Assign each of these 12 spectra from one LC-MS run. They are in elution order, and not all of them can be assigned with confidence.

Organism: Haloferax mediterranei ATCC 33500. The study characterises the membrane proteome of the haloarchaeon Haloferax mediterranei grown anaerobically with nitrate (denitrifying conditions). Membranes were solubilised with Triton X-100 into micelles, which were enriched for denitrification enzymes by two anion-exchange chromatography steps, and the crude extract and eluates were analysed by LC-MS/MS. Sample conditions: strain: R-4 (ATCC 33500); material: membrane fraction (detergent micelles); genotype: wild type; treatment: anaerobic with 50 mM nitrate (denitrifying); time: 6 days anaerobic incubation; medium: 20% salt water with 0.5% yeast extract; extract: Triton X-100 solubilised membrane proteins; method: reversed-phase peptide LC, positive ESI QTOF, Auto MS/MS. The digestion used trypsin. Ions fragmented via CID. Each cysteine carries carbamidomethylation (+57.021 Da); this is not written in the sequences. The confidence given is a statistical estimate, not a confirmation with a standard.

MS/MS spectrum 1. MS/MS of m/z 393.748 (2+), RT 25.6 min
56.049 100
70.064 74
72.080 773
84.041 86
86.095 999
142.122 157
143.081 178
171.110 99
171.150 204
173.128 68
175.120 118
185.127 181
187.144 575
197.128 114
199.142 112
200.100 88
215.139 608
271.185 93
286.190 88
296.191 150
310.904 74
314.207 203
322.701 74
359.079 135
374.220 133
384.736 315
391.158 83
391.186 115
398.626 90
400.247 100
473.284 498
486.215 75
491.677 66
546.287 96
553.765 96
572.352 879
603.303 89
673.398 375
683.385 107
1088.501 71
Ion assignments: 175.120 (y1); 374.220 (y3); 473.284 (y4); 572.352 (y5); 673.398 (y6); 215.139 (b2); 314.207 (b3); 197.128 (b2-18); 187.144 (a2); 384.736 (p-18^2); 171.150 (internal-VV-28); 199.142 (internal-VV); 72.080 (imm(V)); 86.095 (imm(L/I))
Top hit: LTVVQAR
Certainty: 99%
Matched intensity: 69%
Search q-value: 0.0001
Order not fixed by the main ion series: Q5-A6

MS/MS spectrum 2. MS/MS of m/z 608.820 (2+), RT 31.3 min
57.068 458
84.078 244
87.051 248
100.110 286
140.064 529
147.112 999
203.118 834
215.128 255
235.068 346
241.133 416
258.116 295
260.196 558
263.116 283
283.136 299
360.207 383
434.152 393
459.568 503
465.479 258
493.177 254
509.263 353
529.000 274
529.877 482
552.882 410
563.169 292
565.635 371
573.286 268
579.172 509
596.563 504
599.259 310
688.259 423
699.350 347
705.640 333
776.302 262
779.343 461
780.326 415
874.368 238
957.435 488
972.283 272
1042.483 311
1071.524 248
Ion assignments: 147.112 (y1); 260.196 (y2); 699.350 (b6); 957.435 (b8)
Top hit: GRNEIEEELK
Certainty: 90%
Matched intensity: 16%
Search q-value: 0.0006
Order not fixed by the main ion series: G1-E6

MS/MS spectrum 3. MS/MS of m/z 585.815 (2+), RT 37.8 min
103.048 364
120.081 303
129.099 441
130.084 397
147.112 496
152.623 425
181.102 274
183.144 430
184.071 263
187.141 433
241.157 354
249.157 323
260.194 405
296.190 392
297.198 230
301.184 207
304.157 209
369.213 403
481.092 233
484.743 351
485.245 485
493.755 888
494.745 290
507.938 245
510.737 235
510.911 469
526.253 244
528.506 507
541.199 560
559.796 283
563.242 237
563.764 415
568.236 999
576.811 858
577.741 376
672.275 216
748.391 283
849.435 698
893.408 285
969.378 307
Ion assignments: 147.112 (y1); 260.194 (y2); 748.391 (y6); 849.435 (y7); 493.755 (y8^2); 130.084 (y1-17); 484.743 (y8-18^2); 485.245 (y8-17^2); 893.408 (b8-18); 576.811 (p-18^2)
Top hit: LAHTVEMEIK
Certainty: 99%
Matched intensity: 33%
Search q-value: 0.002
Order not fixed by the main ion series: L1-A2, V5-E8

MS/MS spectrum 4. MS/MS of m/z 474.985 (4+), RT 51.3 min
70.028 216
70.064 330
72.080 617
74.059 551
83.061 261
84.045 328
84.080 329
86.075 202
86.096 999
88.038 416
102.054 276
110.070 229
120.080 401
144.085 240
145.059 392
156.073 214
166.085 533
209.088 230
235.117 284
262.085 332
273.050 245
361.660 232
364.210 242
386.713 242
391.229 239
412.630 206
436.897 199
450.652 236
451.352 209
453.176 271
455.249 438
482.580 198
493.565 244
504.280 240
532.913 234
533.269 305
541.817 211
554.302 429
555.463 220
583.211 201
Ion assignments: 455.249 (y7^2); 554.302 (y9^2); 88.038 (a1); 145.059 (a2); 70.064 (imm(P)); 72.080 (imm(V)); 74.059 (imm(T)); 84.045 (imm(E-18)); 86.096 (imm(L/I)); 102.054 (imm(E)); 110.070 (imm(H)); 120.080 (imm(F))
Top hit: DGGATCEVTPHHLFLSR
Certainty: 60%

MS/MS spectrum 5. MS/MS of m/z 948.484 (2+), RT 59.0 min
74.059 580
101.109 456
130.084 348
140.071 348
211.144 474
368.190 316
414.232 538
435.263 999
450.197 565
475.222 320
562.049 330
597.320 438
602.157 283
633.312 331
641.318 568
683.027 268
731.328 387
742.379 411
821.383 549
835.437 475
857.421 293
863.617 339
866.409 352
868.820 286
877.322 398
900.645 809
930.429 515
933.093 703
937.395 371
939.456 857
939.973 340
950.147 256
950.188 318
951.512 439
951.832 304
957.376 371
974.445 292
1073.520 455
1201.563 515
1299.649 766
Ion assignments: 597.320 (y5); 742.379 (b6); 1299.649 (b11); 130.084 (y1-17); 633.312 (y11-18^2); 368.190 (b3-17); 641.318 (b11-18^2); 866.409 (b15-18^2); 939.973 (p-17^2); 74.059 (imm(T))
Top hit: VERIDEETVEVYTSVK
Certainty: 60%

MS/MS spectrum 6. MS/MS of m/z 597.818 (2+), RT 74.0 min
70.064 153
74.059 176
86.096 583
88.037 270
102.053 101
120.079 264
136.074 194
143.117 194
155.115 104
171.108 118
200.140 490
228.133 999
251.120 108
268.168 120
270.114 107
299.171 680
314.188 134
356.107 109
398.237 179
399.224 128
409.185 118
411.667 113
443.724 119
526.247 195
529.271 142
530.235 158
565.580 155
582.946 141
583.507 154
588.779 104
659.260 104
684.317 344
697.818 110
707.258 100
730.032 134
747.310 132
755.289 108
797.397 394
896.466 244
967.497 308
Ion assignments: 526.247 (y4); 684.317 (y6); 797.397 (y7); 896.466 (y8); 967.497 (y9); 228.133 (b2); 299.171 (b3); 398.237 (b4); 200.140 (a2); 86.096 (imm(L/I)); 136.074 (imm(Y))
Top hit: NLAVLSAMGYR
Certainty: 99%
Matched intensity: 54%
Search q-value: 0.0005
Order not fixed by the main ion series: N1-L2, S6-A7, M8-R11

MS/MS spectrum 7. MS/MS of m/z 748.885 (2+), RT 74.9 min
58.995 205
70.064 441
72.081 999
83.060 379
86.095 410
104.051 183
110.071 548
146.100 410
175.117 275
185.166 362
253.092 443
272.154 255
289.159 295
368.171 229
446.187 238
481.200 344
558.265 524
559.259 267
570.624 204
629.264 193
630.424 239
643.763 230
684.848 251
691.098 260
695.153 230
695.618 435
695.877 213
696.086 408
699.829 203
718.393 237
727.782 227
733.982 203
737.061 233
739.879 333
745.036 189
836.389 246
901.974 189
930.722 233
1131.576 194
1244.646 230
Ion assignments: 175.117 (y1); 718.393 (y6); 1131.576 (y10); 1244.646 (y11); 253.092 (b2); 481.200 (b4); 739.879 (p-18^2); 70.064 (imm(P)); 86.095 (imm(L/I)); 110.071 (imm(H))
Top hit: HDIDIANPLGEFR
Certainty: 90%
Matched intensity: 28%
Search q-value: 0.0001
Order not fixed by the main ion series: H1-D2, I5-N7, P8-F12

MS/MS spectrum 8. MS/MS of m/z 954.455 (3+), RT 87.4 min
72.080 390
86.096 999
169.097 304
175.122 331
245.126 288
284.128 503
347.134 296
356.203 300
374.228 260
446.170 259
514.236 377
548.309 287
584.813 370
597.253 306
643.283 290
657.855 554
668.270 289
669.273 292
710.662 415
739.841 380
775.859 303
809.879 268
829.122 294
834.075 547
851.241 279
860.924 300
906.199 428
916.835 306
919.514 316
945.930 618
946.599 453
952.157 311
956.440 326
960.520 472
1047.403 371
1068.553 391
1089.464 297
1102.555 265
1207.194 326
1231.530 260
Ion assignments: 175.122 (y1); 514.236 (y4); 643.283 (y5); 668.270 (y11^2); 809.879 (y14^2); 834.075 (y22^3); 960.520 (b8); 657.855 (b12^2); 245.126 (y2-17); 284.128 (internal-PAD); 72.080 (imm(V)); 86.096 (imm(L/I))
Top hit: FVDFRPVVPADAVISCTACLEHDSR
Certainty: 90%
Matched intensity: 36%
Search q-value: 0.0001
Order not fixed by the main ion series: F1-D3, F4-V8, P9-D11, V13-I14, S15-L20, H22-S24

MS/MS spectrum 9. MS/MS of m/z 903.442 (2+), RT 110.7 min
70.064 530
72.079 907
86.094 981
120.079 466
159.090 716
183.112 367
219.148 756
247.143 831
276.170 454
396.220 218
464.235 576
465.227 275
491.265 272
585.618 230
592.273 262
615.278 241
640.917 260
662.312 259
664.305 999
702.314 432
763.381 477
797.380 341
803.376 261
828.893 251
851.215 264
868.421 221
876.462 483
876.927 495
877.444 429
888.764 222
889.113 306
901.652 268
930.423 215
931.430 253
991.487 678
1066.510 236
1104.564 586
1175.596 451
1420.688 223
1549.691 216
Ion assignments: 276.170 (y2); 464.235 (y4); 664.305 (y6); 763.381 (y7); 876.462 (y8); 991.487 (y9); 1104.564 (y10); 1175.596 (y11); 803.376 (y14^2); 702.314 (b6); 930.423 (b8); 183.112 (b2-18); 797.380 (b7-18); 72.079 (imm(V)); 86.094 (imm(L/I)); 159.090 (imm(W)); 931.430 (b8 isotope)
Top hit: VTWDEALDLVAEGMTR
Certainty: 99%
Matched intensity: 54%
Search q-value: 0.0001
Order not fixed by the main ion series: V1-T2, W3-E5, A11-E12, G13-M14, T15-R16

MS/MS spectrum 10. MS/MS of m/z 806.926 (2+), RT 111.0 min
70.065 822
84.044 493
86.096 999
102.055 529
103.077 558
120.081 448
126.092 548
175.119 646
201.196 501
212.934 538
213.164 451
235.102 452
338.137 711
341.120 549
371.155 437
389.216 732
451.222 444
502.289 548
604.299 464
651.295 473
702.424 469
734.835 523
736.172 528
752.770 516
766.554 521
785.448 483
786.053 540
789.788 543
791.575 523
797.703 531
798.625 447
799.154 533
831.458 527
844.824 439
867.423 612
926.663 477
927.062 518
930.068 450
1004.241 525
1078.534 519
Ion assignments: 175.119 (y1); 389.216 (y3); 502.289 (y4); 702.424 (y6); 831.458 (y7); 338.137 (b3-18); 451.222 (b4-18); 651.295 (b6-18); 102.055 (a1); 70.065 (imm(P)); 84.044 (imm(E-18)); 86.096 (imm(L/I))
Top hit: EPELEALESLLDVR
Certainty: 90%
Matched intensity: 34%
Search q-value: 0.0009
Order not fixed by the main ion series: E1-L7, S9-L10, D12-V13

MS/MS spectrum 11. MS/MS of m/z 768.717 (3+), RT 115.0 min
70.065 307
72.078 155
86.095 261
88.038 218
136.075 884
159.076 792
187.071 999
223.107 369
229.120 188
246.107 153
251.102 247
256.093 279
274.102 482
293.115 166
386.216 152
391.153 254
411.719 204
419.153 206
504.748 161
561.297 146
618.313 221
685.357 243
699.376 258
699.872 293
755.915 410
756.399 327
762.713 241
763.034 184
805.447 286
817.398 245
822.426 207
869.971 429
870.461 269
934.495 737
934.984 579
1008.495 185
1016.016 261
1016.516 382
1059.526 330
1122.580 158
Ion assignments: 386.216 (y3); 685.357 (y6); 822.426 (y7); 411.719 (y7^2); 1008.495 (y8); 504.748 (y8^2); 561.297 (y9^2); 699.376 (y11^2); 755.915 (y12^2); 805.447 (y13^2); 869.971 (y14^2); 934.495 (y15^2); 1016.016 (y16^2); 1059.526 (y17^2); 187.071 (b2); 274.102 (b3); 256.093 (b3-18); 419.153 (b4-18); 88.038 (a1); 159.076 (a2); 246.107 (a3); 762.713 (p-18^3); 763.034 (p-17^3); 223.107 (internal-SY-28); 229.120 (internal-EV); 251.102 (internal-SY); 293.115 (internal-YE); 70.065 (imm(P)); 72.078 (imm(V)); 86.095 (imm(L/I)); 136.075 (imm(Y)); 699.872 (y11^2 isotope); 1016.516 (y16^2 isotope)
Top hit: DASYEEVLYLLWHGELPNR
Certainty: 99%
Matched intensity: 84%
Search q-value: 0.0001
Order not fixed by the main ion series: D1-A2, Y9-L10, G14-L16, P17-R19

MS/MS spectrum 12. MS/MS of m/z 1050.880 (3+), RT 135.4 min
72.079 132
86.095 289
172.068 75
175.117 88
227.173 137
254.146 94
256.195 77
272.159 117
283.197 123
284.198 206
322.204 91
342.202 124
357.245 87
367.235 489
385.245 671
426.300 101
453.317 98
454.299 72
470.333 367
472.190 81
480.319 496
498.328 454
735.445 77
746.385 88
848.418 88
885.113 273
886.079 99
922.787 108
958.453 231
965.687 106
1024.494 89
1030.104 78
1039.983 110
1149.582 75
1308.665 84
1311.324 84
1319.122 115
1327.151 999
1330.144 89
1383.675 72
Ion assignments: 175.117 (y1); 746.385 (y7); 958.453 (y9); 1327.151 (y24^2); 1383.675 (y25^2); 284.198 (b3); 385.245 (b4); 498.328 (b5); 367.235 (b4-18); 480.319 (b5-18); 735.445 (b8-18); 470.333 (a5); 272.159 (internal-GIT); 72.079 (imm(V)); 86.095 (imm(L/I))
Top hit: LGITLPSATDVINFLWNSHIPDAANLSDR
Certainty: 60%